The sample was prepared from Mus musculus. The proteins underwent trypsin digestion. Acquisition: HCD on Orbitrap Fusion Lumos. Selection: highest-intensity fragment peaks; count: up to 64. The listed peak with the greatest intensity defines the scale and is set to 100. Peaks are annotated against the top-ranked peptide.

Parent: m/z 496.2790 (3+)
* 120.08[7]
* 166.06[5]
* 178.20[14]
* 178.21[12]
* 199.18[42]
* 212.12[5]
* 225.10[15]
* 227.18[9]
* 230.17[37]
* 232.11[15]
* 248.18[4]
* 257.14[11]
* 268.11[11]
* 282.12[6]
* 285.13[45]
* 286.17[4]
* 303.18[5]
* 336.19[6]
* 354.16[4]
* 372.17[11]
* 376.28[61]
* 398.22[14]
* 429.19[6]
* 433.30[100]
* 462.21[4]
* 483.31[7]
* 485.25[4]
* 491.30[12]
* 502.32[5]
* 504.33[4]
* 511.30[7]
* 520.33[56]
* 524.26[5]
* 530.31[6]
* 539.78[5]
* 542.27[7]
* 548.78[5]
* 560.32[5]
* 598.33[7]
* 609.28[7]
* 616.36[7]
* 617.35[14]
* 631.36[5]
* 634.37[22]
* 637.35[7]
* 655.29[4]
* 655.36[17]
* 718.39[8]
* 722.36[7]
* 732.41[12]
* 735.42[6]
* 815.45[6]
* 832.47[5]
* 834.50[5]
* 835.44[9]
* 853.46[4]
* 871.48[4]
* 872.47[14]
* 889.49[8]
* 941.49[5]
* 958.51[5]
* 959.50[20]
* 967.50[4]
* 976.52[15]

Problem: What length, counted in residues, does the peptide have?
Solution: Length: 12 residues.

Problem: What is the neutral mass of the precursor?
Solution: Neutral mass = 3 × (m/z − 1.00728) = 1485.815 Da.

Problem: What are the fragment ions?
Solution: 376.28 = y1; 433.30 = y2; 520.33 = y3; 634.37 = y4; 735.42 = y5; 832.47 = y6; 889.49 = y7; 976.52 = y8; 227.18 = b2; 511.30 = b4; 598.33 = b5; 655.36 = b6; 853.46 = b8; 967.50 = b9; 502.32 = y3-H2O; 616.36 = y4-H2O; 617.35 = y4-NH3; 718.39 = y5-NH3; 815.45 = y6-NH3; 871.48 = y7-H2O; 872.47 = y7-NH3; 958.51 = y8-H2O; 959.50 = y8-NH3; 548.78 = y9-NH3++; 637.35 = b6-H2O; 835.44 = b8-H2O; 199.18 = a2; 483.31 = a4; 225.10 = int HS; 257.14 = int FH-CO; 282.12 = int HSG; 285.13 = int FH; 354.16 = int FHS-H2O; 372.17 = int FHS; 398.22 = int IFH; 429.19 = int FHSG; 485.25 = int IFHS; 120.08 = imm F; 230.17 = intact tag

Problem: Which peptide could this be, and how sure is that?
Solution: IIFHSGPTNSGK(tmt)
Reliability: 0.99

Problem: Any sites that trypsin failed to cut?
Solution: Count: 0.

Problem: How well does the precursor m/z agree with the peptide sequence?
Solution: The deviation from the calculated m/z of 496.2787 is +0.6 ppm.